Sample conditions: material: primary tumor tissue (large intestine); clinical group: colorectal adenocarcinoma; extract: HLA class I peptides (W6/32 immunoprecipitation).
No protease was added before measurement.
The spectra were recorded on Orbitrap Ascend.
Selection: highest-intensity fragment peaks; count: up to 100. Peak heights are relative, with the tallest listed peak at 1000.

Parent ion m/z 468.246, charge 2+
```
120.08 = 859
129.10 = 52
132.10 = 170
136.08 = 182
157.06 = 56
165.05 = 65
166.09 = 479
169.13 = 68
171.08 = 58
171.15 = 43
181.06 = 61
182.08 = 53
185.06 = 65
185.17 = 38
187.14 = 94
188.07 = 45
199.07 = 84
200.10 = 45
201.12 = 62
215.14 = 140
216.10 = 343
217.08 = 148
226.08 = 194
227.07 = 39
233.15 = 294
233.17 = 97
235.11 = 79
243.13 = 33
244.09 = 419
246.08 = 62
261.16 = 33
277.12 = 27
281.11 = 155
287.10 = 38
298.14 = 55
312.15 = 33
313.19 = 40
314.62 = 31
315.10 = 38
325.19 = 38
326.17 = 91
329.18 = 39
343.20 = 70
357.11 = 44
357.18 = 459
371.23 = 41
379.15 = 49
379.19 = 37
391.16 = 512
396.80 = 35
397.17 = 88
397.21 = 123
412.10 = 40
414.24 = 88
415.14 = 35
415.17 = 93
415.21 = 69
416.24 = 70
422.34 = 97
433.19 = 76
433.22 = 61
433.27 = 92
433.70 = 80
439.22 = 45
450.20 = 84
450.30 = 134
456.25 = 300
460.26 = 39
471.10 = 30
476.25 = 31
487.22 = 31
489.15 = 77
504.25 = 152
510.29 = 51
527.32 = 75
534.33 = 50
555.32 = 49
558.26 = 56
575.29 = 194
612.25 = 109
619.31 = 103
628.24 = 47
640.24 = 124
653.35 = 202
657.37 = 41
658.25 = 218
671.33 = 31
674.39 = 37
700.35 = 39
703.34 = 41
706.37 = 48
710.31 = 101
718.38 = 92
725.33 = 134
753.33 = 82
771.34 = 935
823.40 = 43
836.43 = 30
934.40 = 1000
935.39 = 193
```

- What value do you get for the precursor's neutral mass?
  The calculation (m/z − 1.00728) × 2 returns 934.477 Da.

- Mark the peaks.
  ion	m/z
y1	132.10
y2	233.15
b2	244.09
b3	391.16
b4	504.25
b5	575.29
b6	703.34
y2-H2O	215.14
y3-H2O	343.20
y4-H2O	414.24
y5-H2O	527.32
y6-H2O	674.39
b2-H2O	226.08
b2-NH3	227.07
b4-NH3	487.22
b5-NH3	558.26
a2	216.10
a4	476.25
LAQ internal	313.19
FLAQ internal	460.26
immonium F	120.08

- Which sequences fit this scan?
  NEFLAQTL [0.99]

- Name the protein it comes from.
  Leukotriene A-4 hydrolase (LTA4H, P09960), residues 501 to 508.

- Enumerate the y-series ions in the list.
  y1 and y2.

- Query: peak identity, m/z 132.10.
  The ion y1 accounts for m/z 132.10: the last residue (L), charge 1+.

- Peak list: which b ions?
  b2, b3, b4, b5 and b6.